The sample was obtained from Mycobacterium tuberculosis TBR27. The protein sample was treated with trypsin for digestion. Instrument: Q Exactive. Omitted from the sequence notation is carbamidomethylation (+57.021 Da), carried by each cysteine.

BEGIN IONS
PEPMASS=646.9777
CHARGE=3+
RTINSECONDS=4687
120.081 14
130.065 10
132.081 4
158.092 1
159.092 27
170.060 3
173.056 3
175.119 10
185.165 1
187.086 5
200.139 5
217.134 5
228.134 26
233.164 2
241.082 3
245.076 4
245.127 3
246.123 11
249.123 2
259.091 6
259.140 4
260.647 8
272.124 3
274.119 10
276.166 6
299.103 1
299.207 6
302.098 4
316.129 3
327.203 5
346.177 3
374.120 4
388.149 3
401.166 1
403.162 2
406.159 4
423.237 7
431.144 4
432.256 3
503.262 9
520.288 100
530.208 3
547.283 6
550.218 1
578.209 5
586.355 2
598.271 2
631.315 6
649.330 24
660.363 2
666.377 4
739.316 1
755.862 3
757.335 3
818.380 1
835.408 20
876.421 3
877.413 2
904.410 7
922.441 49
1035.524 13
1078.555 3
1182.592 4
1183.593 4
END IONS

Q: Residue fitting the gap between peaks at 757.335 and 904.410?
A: The peaks are 147.075 apart, matching phenylalanine (F) with residue mass 147.068.

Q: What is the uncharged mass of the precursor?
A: Using (m/z − 1.00728) × 3, the mass is 1937.911 Da.

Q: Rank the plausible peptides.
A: GGIVGDEEFISWEPFTR
How sure: 0.99

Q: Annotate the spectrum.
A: 120.081 imm F, 158.092 y1-NH3, 159.092 imm W, 173.056 internal GD, 175.119 y1, 200.139 a3, 217.134 internal PF-CO, 228.134 b3, 241.082 internal EE-H2O, 245.076 internal DE, 245.127 internal PF, 246.123 internal SW-CO, 249.123 internal FT, 259.091 internal EE, 259.140 y2-NH3, 260.647 y4++, 272.124 internal VGD, 274.119 internal SW, 276.166 y2, 299.207 a4, 302.098 internal GDE, 316.129 internal WE, 327.203 b4, 346.177 internal PFT, 374.120 internal DEE, 388.149 internal EEF-H2O, 401.166 internal VGDE, 403.162 internal SWE, 406.159 internal EEF, 423.237 y3, 431.144 internal GDEE, 503.262 y4-NH3, 520.288 y4, 631.315 y5-H2O, 649.330 y5, 757.335 b8, 818.380 y6-NH3, 835.408 y6, 876.421 a9, 877.413 a9 iso1, 904.410 b9, 922.441 y7, 1035.524 y8, 1182.592 y9, 1183.593 y9 iso1

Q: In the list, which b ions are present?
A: b3, b4, b8 and b9.

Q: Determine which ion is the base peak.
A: mz=520.288; ion=y4; description=the last 4 residues (PFTR), charge 1+

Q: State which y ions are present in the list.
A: y1, y2, y3, y4, y5, y6, y7, y8 and y9.

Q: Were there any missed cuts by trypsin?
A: Missed sites: 0.